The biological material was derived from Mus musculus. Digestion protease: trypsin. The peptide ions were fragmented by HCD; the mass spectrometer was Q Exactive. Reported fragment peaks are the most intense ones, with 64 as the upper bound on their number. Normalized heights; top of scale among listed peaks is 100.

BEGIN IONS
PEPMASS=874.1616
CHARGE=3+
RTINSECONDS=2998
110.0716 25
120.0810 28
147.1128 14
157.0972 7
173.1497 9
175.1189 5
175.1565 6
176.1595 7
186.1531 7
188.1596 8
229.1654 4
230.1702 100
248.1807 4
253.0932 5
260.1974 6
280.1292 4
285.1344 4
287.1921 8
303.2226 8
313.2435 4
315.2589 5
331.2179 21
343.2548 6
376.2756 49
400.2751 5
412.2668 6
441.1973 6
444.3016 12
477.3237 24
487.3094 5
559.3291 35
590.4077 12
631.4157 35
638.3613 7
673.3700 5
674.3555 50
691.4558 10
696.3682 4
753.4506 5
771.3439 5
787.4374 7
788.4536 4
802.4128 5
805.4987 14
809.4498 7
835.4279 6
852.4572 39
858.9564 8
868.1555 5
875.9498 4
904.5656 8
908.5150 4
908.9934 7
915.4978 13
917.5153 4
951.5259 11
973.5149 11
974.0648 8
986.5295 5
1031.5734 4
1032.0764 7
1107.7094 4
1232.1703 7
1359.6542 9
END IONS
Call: (tmt)-TLDDLQAEEDK(tmt)VNTLTK(tmt), very high
Mods: a TMT 6/10/11-plex tag on the N-terminus, a TMT 6/10/11-plex tag on K11 and a TMT 6/10/11-plex tag on K17; Molecular formula: C105[13C]12H197N24[15N]3O39; Calculated monoisotopic mass: 2619.4576 Da; Mass error: +2.1 ppm; Cleavages seen: 15 of 16; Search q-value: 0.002; Neutral mass: 2619.463 Da; Peptide ends: one end was not made by the enzyme; Residues whose order the peaks leave open: E9-D10
Peak annotations:
* 230.1702 = cleaved tag
* 287.1921 = y(3)-NH3++
* 303.2226 = a(1)
* 331.2179 = b(1)
* 376.2756 = y(1)
* 444.3016 = b(2)
* 477.3237 = y(2)
* 559.3291 = b(3)
* 590.4077 = y(3)
* 631.4157 = y(7)++
* 674.3555 = b(4)
* 691.4558 = y(4)
* 753.4506 = y(9)++
* 787.4374 = b(5)
* 805.4987 = y(5)
* 858.9564 = b(11)++
* 868.1555 = parent-H2O+++
* 904.5656 = y(6)
* 908.5150 = y(12)-H2O++
* 915.4978 = b(6)
* 917.5153 = y(12)++
* 974.0648 = y(13)++
* 986.5295 = b(7)
* 1031.5734 = y(14)++
* 1032.0764 = y(14)++ isotope
* 1359.6542 = b(10)